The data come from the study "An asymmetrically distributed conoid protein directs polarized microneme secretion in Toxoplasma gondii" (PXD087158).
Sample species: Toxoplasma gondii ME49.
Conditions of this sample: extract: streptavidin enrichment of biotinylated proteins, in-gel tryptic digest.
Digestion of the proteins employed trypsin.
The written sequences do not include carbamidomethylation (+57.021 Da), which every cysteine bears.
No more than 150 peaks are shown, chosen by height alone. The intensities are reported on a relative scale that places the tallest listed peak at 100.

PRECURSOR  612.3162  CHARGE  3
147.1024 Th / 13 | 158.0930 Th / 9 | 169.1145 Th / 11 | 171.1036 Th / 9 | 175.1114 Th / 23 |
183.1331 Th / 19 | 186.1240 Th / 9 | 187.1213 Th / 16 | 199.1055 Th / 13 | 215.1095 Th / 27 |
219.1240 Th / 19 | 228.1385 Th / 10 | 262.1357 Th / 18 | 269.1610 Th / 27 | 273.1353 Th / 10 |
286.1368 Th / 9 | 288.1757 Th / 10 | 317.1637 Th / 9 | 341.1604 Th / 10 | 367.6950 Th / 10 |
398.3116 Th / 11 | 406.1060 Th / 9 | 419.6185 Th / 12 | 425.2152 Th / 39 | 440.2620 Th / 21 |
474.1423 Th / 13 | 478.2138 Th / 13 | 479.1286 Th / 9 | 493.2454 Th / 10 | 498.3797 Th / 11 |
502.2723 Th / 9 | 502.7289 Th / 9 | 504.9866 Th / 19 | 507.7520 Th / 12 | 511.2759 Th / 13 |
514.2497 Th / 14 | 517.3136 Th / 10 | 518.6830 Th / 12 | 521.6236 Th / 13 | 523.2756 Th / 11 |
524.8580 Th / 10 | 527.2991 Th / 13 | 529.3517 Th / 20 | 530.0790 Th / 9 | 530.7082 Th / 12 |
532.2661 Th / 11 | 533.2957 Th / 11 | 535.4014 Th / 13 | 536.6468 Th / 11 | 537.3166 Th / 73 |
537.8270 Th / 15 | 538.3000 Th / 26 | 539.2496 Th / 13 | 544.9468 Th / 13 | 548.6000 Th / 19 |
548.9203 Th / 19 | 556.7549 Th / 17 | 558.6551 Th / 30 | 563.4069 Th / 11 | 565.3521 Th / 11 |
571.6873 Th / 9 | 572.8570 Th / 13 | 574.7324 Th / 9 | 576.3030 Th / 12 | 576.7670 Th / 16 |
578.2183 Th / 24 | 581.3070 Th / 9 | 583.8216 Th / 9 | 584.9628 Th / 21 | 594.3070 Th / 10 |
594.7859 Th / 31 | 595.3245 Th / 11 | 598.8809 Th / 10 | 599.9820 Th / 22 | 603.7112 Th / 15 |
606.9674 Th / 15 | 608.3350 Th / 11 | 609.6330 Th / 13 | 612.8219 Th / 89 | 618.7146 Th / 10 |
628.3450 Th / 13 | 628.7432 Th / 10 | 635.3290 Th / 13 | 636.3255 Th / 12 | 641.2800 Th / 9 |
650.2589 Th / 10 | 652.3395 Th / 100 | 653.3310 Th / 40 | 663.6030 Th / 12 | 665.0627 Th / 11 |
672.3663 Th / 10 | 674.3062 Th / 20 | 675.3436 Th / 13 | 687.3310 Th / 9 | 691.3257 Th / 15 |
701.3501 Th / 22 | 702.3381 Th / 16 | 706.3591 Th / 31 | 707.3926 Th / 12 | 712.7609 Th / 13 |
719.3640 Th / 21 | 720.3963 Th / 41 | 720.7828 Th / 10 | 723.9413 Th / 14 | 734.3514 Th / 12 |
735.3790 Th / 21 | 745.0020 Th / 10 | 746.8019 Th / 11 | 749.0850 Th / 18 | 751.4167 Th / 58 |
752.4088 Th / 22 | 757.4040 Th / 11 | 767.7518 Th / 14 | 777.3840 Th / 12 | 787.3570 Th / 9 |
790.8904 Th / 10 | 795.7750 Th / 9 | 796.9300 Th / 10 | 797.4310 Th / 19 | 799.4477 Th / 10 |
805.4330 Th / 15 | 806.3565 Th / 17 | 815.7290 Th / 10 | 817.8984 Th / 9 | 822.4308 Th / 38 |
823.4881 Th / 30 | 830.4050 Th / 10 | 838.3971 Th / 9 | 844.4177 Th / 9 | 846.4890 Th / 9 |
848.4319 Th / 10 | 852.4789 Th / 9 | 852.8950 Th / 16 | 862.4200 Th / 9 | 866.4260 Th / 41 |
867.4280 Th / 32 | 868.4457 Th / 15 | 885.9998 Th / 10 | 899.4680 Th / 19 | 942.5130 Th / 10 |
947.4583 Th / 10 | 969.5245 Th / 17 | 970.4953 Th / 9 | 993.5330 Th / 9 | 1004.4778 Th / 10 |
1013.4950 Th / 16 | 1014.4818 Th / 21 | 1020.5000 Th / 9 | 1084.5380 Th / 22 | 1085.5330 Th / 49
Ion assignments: {"425.2152": "y3 +YSR", "538.3000": "y4 +L", "652.3395": "y5 +N", "751.4167": "y6 +V", "822.4308": "y7 +A", "969.5245": "y8 +F", "719.3640": "b7", "866.4260": "b8 +F", "1013.4950": "b9 +F", "1084.5380": "b10 +A", "158.0930": "y1-NH3", "635.3290": "y5-NH3", "367.6950": "y6-NH3^2", "805.4330": "y7-NH3", "701.3501": "b7-H2O", "702.3381": "b7-NH3", "848.4319": "b8-H2O", "867.4280": "b8+i"}
Call: KLSESSSFFAVNLYSR, probability 0.90
Formula: C83H127N21O26; Theoretical neutral mass: 1833.9261 Da; Precursor mass error: +0.4 ppm; Matched intensity: 20%